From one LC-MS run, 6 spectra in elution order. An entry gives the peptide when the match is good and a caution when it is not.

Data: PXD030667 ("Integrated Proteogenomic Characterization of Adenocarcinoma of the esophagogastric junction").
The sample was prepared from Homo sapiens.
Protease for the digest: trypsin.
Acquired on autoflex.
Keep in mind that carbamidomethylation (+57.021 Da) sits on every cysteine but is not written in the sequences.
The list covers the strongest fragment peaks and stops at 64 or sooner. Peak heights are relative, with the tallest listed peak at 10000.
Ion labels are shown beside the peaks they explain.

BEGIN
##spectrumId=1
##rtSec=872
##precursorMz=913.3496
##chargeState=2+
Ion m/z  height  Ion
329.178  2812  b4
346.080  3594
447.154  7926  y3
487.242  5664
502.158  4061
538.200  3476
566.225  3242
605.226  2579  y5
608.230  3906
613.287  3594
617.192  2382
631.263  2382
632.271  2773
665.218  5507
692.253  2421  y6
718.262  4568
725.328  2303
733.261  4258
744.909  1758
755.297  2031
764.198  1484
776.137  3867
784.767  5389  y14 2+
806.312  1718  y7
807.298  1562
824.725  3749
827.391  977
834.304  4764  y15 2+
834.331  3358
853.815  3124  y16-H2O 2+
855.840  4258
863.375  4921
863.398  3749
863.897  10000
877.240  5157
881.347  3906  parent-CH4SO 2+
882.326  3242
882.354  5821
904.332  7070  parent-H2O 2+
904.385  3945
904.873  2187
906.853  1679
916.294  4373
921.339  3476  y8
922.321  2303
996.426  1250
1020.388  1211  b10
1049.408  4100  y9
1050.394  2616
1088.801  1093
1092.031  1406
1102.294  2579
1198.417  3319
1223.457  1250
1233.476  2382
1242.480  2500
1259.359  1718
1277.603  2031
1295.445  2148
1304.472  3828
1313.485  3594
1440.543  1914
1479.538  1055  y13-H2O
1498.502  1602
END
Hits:
1. TGVAGEDM[Oxidation]QDNSGTY[Phospho]GK, 0.90
2. TGVAGEDM[Oxidation]QDNSGT[Phospho]YGK, 0.05
Same sequence; the site is what is uncertain.
PTMs: oxidation on M8 and phosphorylation on Y15
Theoretical neutral mass: 1824.6873 Da
Backbone bonds with an ion: 9 of 16

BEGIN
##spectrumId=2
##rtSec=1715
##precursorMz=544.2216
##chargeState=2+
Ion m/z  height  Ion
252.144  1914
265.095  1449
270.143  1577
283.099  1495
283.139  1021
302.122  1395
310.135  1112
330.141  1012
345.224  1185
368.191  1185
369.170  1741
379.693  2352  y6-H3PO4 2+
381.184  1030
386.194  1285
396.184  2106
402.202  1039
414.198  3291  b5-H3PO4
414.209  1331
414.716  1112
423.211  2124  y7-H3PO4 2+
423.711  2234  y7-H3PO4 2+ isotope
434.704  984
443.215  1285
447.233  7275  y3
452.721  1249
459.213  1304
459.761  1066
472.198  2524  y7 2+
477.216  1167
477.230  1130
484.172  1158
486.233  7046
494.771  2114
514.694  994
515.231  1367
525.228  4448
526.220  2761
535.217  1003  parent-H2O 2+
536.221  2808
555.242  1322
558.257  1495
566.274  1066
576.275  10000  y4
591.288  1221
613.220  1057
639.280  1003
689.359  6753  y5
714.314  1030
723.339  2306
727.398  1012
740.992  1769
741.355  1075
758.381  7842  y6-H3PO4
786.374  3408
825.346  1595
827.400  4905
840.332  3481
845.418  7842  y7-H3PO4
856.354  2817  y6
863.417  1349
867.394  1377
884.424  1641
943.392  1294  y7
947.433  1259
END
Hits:
1. SGSS[Phospho]LEWNK, 0.98
PTMs: phosphorylation on S4
Theoretical neutral mass: 1086.4383 Da
Backbone bonds with an ion: 5 of 8
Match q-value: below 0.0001

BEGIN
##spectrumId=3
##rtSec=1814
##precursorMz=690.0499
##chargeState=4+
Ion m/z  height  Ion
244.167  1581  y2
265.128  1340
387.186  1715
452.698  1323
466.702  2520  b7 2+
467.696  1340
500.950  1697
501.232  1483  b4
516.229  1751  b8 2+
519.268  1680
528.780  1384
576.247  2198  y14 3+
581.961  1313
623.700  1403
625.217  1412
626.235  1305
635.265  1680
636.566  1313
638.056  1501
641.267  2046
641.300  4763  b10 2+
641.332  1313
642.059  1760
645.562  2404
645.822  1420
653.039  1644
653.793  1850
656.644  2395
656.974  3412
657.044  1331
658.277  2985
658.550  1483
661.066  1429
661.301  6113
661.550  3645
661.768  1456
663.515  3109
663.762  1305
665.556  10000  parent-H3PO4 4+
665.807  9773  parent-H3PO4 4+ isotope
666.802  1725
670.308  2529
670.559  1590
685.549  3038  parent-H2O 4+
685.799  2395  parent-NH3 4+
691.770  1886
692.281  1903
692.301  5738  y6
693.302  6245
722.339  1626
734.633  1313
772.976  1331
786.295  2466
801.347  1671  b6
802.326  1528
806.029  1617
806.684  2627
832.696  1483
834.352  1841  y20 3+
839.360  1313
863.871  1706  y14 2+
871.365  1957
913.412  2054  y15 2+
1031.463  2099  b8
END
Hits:
1. KQDEYHMVHLVCTSRT[Phospho]PPSS[Phospho]PK, 0.35
2. KQDEYHMVHLVCTS[Phospho]RTPPSS[Phospho]PK, 0.25
3. KQDEYHMVHLVCT[Phospho]SRTPPSS[Phospho]PK, 0.15
4. KQDEYHMVHLVCTSRT[Phospho]PPS[Phospho]SPK, 0.10
Same sequence; the site is what is uncertain.

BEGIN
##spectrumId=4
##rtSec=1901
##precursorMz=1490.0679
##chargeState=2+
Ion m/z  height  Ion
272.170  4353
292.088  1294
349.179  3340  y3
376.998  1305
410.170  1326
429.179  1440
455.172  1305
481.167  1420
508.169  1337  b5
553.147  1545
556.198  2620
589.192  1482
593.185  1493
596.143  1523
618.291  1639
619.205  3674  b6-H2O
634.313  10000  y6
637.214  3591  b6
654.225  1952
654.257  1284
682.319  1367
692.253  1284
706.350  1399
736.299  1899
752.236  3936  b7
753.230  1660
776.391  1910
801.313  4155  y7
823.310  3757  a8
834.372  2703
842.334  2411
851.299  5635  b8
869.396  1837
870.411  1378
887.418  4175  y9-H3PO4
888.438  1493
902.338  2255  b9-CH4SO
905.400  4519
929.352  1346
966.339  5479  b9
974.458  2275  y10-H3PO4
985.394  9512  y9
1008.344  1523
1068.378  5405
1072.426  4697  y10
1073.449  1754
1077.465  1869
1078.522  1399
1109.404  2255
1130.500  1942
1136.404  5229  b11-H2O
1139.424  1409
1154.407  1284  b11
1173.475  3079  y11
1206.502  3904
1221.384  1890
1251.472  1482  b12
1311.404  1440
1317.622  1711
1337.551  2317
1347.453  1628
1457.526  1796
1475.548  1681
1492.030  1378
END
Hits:
1. SGSM[Oxidation]EEDVDTSPGGDYYTSPSS[Phospho]PTSSSR, 0.75
2. SGSM[Oxidation]EEDVDTSPGGDYYTSPS[Phospho]SPTSSSR, 0.10
Same sequence; the site is what is uncertain.

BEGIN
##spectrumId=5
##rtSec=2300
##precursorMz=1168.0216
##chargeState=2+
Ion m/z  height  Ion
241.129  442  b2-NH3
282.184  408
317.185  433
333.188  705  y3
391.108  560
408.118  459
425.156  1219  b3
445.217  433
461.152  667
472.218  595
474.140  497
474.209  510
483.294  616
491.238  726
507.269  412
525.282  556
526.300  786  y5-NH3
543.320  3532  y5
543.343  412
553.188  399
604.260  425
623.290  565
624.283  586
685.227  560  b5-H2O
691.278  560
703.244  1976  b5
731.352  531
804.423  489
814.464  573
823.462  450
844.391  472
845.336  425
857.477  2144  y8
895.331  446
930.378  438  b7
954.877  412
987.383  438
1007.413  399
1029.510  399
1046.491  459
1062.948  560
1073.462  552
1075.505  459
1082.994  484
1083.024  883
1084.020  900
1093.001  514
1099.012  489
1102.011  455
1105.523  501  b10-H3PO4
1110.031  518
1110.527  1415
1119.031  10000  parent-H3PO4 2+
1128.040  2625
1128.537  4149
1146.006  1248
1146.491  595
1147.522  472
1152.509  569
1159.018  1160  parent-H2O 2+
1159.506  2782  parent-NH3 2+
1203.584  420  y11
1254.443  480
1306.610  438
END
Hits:
1. TRS[Phospho]YDNLTTACDNTVPLASR, 0.80

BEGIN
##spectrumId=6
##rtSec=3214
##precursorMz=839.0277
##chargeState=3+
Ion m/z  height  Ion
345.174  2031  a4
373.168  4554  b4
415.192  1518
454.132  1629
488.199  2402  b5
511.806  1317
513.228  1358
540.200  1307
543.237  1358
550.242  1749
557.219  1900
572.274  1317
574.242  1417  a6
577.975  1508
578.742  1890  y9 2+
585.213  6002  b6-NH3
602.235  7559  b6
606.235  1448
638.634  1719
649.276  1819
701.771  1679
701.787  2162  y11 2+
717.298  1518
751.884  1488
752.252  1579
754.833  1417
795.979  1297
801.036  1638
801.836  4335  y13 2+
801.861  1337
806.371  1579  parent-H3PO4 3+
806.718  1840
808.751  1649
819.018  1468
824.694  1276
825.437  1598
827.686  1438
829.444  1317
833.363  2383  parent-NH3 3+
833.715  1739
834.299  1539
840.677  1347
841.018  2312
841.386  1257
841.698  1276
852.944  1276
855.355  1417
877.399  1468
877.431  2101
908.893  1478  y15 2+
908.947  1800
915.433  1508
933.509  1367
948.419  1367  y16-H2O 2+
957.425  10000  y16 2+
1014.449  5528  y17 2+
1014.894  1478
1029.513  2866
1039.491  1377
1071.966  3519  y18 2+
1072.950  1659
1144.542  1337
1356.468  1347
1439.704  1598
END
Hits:
1. GSDIDNPTLTVMDIS[Phospho]PPSRS[Phospho]PR, 0.45
2. GSDIDNPTLTVMDISPPS[Phospho]RS[Phospho]PR, 0.15
3. GSDIDNPTLTVMDIS[Phospho]PPS[Phospho]RSPR, 0.15
4. GSDIDNPTLT[Phospho]VMDIS[Phospho]PPSRSPR, 0.05
Same sequence; the site is what is uncertain.